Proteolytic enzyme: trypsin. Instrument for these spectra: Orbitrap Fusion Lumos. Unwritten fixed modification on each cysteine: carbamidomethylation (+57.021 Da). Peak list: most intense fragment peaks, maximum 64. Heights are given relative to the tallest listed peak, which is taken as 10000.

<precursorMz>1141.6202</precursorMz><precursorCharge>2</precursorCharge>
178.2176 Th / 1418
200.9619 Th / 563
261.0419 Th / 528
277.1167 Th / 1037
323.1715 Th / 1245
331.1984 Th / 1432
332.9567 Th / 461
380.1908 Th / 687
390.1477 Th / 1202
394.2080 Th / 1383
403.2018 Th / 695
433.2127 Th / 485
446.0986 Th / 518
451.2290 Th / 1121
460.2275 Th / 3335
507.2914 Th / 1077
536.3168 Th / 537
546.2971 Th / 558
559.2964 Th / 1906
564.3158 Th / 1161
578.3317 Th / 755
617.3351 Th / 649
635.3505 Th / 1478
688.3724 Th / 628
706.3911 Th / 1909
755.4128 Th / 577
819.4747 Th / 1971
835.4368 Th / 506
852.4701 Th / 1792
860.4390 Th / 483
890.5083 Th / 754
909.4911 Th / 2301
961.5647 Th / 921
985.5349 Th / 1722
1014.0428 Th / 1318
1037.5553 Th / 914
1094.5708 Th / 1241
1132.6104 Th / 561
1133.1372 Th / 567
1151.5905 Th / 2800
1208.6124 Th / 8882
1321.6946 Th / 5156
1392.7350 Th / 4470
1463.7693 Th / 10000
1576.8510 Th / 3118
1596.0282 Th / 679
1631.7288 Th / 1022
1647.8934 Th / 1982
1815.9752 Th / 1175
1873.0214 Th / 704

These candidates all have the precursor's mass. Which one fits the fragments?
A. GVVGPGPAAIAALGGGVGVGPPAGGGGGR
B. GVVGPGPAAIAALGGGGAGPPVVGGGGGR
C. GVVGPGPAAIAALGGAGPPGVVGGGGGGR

B, i.e. GVVGPGPAAIAALGGGGAGPPVVGGGGGR. b and y ions matched to peaks: 21 for A, 24 for B and 20 for C.

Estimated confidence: firm
What each peak is:
int. PGPA	323.1715
int. PGPAA	394.2080
y5	403.2018
y6	460.2275
int. PGPAAI	507.2914
a7	536.3168
b7-H2O	546.2971
y7	559.2964
b7	564.3158
b8-H2O	617.3351
b8	635.3505
b9-H2O	688.3724
b9	706.3911
y9	755.4128
b10	819.4747
y10-NH3	835.4368
y10	852.4701
b11	890.5083
y11	909.4911
y25++	985.5349
y26++	1014.0428
y13	1037.5553
y14	1094.5708
parent-H2O++	1132.6104
y15	1151.5905
y16	1208.6124
y17	1321.6946
y18	1392.7350
y19	1463.7693
y20	1576.8510
y21	1647.8934
y23	1815.9752
y24	1873.0214